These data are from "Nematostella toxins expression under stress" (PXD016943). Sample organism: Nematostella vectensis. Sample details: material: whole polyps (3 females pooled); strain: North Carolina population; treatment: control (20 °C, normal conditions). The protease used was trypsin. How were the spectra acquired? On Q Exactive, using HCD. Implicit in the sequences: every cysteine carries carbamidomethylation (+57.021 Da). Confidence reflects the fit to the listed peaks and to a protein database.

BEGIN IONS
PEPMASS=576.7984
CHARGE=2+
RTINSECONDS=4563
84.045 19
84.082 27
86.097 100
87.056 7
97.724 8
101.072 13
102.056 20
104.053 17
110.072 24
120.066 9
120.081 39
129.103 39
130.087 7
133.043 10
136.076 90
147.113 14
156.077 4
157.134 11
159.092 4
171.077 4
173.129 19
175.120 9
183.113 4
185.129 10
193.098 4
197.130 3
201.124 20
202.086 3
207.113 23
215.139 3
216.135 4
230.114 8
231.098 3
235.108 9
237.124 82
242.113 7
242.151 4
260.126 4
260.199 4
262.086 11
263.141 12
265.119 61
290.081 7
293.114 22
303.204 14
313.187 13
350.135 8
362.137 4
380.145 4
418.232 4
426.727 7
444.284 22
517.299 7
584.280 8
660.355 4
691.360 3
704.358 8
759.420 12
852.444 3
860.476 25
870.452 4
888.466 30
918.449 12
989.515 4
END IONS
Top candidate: TYEELVDGVK
Certainty: 0.99
Error: +9.7 ppm; Explained intensity: 55%; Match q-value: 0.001; Species: Nematostella vectensis; Observed mass: 1151.582 Da; Termini: one end was not made by the enzyme; Residues the ladder does not order: T1-Y2, E4-L5, G8-V9
Annotation: immonium E-H2O = 84.045, immonium K-NH3 = 84.082, immonium L/I = 86.097, immonium E = 102.056, y1-H2O+ = 129.103, y1-NH3+ = 130.087, immonium Y = 136.076, y1+ = 147.113, a2+ = 237.124, b2+ = 265.119, YE internal = 293.114, y3+ = 303.204, y4+ = 418.232, y5+ = 517.299, y7+ = 759.420, y8-H2O+ = 870.452, y8+ = 888.466